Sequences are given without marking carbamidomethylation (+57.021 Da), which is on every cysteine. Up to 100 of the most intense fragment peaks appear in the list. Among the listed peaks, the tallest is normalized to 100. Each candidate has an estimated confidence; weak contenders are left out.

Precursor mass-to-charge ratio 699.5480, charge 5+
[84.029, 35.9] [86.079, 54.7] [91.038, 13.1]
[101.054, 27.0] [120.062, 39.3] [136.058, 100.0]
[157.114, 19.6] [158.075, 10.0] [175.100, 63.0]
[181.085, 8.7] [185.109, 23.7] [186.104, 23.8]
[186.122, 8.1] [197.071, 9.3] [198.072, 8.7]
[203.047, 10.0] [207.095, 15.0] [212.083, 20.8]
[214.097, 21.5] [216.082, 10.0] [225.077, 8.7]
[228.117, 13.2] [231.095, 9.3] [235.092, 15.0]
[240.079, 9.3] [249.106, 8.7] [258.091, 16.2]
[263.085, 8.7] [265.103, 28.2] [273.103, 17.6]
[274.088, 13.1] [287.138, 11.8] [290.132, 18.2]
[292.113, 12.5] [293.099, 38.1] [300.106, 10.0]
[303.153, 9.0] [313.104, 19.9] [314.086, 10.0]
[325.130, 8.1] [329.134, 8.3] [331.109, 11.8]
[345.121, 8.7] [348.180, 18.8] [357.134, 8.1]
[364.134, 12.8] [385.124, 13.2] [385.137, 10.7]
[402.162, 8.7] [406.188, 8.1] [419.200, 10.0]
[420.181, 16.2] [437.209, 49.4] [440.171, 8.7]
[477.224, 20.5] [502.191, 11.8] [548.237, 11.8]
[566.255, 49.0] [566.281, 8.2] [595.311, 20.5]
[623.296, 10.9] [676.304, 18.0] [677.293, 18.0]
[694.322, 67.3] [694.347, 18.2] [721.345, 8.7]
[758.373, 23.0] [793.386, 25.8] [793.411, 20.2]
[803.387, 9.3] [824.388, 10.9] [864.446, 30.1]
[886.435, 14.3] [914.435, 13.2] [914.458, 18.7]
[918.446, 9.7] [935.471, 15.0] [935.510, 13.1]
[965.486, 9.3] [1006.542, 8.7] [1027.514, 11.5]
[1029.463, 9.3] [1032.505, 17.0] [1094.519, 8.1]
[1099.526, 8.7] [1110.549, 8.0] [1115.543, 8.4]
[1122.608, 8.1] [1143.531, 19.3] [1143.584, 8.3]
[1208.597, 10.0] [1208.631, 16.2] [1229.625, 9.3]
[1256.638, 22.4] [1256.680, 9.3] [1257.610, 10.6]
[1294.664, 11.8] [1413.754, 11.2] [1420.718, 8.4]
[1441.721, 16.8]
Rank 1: LAYEINDFRDGFYQIVNVQSDAAAVQEFDR (60%)
Assigned peaks:
419.200 → y3-H2O
420.181 → y3-NH3
437.209 → y3
548.237 → y4-H2O
566.255 → y4
676.304 → y5-H2O
677.293 → y5-NH3
694.322 → y5
721.345 → b12++
793.386 → y6
914.435 → b15-H2O++
918.446 → y8-NH3
935.471 → y8
1143.584 → b19++

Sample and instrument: Taxon: Bacillus subtilis. Experimental condition: extract: phosphopeptide enrichment. The digest was prepared with trypsin. MS used: TripleTOF 5600.